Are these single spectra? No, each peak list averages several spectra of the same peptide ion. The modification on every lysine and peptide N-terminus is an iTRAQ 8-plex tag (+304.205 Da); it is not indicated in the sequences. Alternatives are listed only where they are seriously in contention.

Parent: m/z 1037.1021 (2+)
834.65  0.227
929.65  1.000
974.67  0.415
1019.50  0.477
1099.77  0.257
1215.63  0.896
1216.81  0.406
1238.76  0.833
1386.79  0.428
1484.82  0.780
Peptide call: ANVVVAALGNSLEVVASR
Estimated probability: 60%
Next best: none found
Fragment matches: 929.65 b7, 974.67 y9, 1099.77 b9, 1215.63 y12, 1216.81 y12 13C, 1484.82 y15

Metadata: The analysed material came from Arabidopsis thaliana. Fragmented by CID. Expect fragment mass errors of up to 0.5 m/z.